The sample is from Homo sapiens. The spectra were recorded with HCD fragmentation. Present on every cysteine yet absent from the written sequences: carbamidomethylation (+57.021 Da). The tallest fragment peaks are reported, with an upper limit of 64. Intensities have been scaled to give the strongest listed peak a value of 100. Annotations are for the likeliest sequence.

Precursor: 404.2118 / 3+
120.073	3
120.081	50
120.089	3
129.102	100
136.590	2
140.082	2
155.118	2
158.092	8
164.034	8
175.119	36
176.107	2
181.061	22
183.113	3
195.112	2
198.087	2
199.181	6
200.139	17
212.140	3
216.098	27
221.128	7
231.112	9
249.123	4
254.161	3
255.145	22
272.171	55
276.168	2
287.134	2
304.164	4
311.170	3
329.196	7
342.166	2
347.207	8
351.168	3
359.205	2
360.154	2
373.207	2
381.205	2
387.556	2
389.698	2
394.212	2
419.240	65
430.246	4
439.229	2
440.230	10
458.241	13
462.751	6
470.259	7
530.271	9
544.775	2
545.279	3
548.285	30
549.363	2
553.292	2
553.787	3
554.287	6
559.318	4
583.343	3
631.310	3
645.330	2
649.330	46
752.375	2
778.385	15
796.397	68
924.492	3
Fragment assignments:
175.12	y1
272.17	y2
136.59	y2 2+
419.24	y3
548.29	y4
649.33	y5
796.40	y6
924.49	y7
462.75	y7 2+
216.10	b2
287.13	b3
158.09	y1-NH3
254.16	y2-H2O
255.15	y2-NH3
530.27	y4-H2O
778.39	y6-H2O
389.70	y6-H2O 2+
553.29	y9-H2O 2+
553.79	y9-NH3 2+
198.09	b2-H2O
645.33	b6-H2O
200.14	internal AK
221.13	internal FT-CO
231.11	internal FT-H2O
249.12	internal FT
276.17	internal KF
347.21	internal AKF
120.08	immonium F
Best hit: SQAKFTEFPR
Estimated probability: 0.99
Modified residues: none | Calculated monoisotopic mass: 1209.6142 Da | Mass error: -0.5 ppm